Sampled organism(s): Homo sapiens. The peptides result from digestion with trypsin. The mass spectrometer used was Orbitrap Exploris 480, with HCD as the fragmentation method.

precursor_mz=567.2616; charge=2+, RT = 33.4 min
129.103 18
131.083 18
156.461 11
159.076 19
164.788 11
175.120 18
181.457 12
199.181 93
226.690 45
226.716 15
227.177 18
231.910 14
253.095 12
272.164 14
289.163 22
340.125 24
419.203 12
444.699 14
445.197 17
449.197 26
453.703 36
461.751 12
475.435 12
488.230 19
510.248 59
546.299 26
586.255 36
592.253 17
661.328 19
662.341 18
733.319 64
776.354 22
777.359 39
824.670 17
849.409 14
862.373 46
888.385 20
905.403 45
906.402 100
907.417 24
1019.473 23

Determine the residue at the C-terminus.
Arginine (R)

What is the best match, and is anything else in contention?
1. SALEFHNC(+57.02)R (confidence 0.99)

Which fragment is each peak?
- 733.319: y5
- 862.373: y6
- 586.255: y4
- 449.197: y3
- 488.230: y7++
- 159.076: b2
- 131.083: a2
- 175.120: y1
- 272.164: b3